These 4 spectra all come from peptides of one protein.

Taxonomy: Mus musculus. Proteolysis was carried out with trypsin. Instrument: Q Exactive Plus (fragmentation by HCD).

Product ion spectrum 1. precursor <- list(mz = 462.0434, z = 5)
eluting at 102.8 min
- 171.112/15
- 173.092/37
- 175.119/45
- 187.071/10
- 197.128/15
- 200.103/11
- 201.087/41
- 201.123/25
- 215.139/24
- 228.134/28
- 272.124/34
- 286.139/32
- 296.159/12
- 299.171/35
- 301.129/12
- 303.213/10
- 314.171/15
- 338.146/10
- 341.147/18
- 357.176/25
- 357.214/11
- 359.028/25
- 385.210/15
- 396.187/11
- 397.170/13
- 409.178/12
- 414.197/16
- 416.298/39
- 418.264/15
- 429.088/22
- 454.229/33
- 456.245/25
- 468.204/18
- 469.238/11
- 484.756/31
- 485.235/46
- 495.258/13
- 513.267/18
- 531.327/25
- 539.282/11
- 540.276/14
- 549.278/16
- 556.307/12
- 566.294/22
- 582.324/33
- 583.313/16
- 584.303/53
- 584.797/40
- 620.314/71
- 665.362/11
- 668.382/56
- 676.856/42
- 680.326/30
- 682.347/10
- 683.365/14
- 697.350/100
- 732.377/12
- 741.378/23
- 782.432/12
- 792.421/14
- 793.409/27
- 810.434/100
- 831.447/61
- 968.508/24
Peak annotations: 175.119 y1 +R, 303.213 y2 +K, 416.298 y3 +I, 531.327 y4 +D, 668.382 y5 +H, 831.447 y6 +Y, 968.508 y7 +H, 484.756 y7²⁺, 549.278 y8²⁺ +E, 584.797 y9²⁺ +A, 620.314 y10²⁺ +A, 676.856 y11²⁺ +L, 741.378 y12²⁺ +E, 228.134 b2 +VQ, 299.171 b3 +A, 513.267 b5 +VD, 584.303 b6 +A, 683.365 b7 +V, 540.276 y8-H2O²⁺, 732.377 y12-H2O²⁺, 495.258 b5-H2O, 566.294 b6-H2O, 665.362 b7-H2O, 556.307 a6, 171.112 int. AV, 173.092 int. AE-CO, 187.071 int. DA, 200.103 int. QA, 201.087 int. AE, 272.124 int. AAE, 286.139 int. AVD, 296.159 int. AEL-H2O, 301.129 int. HY, 314.171 int. AEL, 338.146 int. AEH, 357.176 int. AVDA, 357.214 int. DIK, 385.210 int. VDAV, 414.197 int. QAVD
Call: VQAVDAVAAELAAEHYHDIKR
Chance of being right: 98%

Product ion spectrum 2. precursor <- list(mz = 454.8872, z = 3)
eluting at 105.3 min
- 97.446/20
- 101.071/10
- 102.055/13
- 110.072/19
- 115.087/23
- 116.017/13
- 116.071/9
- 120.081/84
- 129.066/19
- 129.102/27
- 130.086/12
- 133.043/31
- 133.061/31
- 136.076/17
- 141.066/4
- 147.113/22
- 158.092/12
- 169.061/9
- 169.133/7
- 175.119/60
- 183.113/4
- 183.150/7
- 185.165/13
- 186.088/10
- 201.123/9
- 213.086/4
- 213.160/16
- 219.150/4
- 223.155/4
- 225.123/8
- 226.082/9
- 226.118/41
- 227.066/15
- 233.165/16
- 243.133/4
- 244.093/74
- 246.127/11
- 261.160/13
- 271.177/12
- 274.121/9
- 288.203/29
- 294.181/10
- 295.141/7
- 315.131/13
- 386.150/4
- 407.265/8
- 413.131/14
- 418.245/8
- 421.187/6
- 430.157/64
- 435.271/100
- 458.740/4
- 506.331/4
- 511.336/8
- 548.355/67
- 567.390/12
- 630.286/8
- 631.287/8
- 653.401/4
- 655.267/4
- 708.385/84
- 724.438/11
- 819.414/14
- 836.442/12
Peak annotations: 175.119 y1 +R, 288.203 y2 +L, 435.271 y3 +F, 548.355 y4 +L, 708.385 y5 +C[+57.0215], 836.442 y6 +Q, 244.093 b2 +DQ, 315.131 b3 +A, 430.157 b4 +D, 655.267 b6 +PQ, 158.092 y1-NH3, 271.177 y2-NH3, 418.245 y3-NH3, 819.414 y6-NH3, 458.740 y7-NH3²⁺, 226.082 b2-H2O, 227.066 b2-NH3, 413.131 b4-NH3, 213.086 int. DP, 226.118 int. PQ, 233.165 int. LF-CO, 246.127 int. C[+57.0215]L-CO, 261.160 int. LF, 274.121 int. C[+57.0215]L, 386.150 int. PQC[+57.0215], 421.187 int. C[+57.0215]LF, 101.071 Imm-Q, 120.081 Imm-F, 133.043 Imm-C(cam)
Call: DQADPQC[+57.0215]LFLR
Chance of being right: 99%

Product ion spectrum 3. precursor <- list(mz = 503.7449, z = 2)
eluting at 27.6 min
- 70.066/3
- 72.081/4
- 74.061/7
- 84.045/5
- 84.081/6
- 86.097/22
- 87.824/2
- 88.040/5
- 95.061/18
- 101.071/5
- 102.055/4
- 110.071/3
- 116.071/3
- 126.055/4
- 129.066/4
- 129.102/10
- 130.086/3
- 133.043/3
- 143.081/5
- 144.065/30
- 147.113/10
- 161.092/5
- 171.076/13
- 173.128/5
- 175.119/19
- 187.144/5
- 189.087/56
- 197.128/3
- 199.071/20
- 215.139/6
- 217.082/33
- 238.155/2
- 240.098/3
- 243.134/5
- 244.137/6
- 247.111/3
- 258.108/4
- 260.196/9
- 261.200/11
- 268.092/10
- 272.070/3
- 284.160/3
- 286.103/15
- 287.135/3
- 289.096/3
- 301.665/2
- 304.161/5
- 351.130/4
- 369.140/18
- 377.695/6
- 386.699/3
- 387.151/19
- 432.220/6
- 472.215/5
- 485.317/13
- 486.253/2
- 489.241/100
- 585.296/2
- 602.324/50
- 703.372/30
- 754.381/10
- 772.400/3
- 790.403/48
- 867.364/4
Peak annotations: 175.119 y1 +R, 304.161 y2 +E, 432.220 y3 +Q, 489.241 y4 +G, 602.324 y5 +I, 301.665 y5²⁺, 703.372 y6 +T, 790.403 y7 +S, 217.082 b2 +DT, 287.135 y2-NH3, 472.215 y4-NH3, 585.296 y5-NH3, 772.400 y7-H2O, 386.699 y7-H2O²⁺, 199.071 b2-H2O, 286.103 b3-H2O, 387.151 b4-H2O, 88.040 a1, 189.087 a2, 187.144 int. TI-CO, 197.128 int. TI-H2O, 215.139 int. TI, 240.098 int. QE-H2O, 258.108 int. QE, 74.061 Imm-T, 84.045 Imm-E-H2O, 86.097 Imm-L/I, 101.071 Imm-Q, 102.055 Imm-E
Call: DTSTIGQER
Chance of being right: 99%

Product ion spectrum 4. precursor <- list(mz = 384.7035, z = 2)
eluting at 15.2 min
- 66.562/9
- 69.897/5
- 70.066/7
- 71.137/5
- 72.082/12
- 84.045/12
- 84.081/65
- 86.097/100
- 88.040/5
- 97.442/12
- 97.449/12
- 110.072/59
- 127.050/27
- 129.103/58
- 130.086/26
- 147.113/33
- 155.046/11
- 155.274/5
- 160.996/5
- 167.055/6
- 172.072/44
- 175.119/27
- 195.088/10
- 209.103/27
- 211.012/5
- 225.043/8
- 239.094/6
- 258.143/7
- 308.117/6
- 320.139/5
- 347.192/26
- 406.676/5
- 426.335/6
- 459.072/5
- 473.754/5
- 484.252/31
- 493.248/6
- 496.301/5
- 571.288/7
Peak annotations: 147.113 y1 +K, 347.192 y3 +AE, 484.252 y4 +H, 172.072 b2 +GN, 493.248 b5 +IHA, 129.103 y1-H2O, 130.086 y1-NH3, 258.143 y2-H2O, 155.046 b2-NH3, 209.103 int. HA, 84.045 Imm-E-H2O, 84.081 Imm-K-NH3, 86.097 Imm-L/I, 110.072 Imm-H
Call: GNIHAEK
Chance of being right: 95%

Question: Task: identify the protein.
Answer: Spectrin beta chain (Sptbn2, Q68FG2).